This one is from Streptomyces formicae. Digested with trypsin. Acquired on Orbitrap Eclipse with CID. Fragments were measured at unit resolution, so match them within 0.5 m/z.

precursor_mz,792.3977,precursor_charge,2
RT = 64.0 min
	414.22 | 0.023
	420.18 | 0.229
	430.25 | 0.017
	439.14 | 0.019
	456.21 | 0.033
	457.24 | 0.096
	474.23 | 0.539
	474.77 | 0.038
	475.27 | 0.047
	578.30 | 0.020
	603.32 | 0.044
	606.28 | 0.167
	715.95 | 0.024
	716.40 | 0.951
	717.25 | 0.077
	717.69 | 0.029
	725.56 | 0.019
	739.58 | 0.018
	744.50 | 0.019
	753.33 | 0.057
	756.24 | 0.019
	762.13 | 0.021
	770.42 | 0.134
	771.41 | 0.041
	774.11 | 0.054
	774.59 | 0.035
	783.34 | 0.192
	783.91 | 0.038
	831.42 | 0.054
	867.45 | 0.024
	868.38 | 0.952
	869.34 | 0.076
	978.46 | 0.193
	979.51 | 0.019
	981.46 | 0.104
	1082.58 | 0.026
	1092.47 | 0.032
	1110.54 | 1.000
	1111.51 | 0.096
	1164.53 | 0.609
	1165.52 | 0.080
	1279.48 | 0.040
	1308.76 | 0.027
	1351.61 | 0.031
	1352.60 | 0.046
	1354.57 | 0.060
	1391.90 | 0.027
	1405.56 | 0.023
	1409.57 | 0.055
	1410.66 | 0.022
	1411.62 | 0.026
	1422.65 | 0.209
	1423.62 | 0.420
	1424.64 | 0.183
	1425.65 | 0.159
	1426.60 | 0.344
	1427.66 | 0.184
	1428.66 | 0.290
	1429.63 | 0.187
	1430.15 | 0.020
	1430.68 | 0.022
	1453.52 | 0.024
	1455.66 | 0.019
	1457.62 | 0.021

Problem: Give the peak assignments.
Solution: 1110.54 = b7, 868.38 = b5, 716.40 = y6, 1164.53 = y10, 474.23 = y4, 420.18 = b1, 978.46 = y8, 783.34 = precursor-H2O++, 606.28 = b3, 981.46 = b6, 457.24 = y4-NH3, 1111.51 = b7 isotope, 1165.52 = y10 isotope, 717.25 = y6 isotope, 869.34 = b5 isotope, 753.33 = b4, 1409.57 = b10, 831.42 = y7, 603.32 = y5, 456.21 = y4-H2O, 1092.47 = b7-H2O, 1082.58 = a7, 1410.66 = b10 isotope, 578.30 = a3, 979.51 = y8 isotope

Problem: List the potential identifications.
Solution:
1. (+304.21)-DGEFDLEPTTR, 99%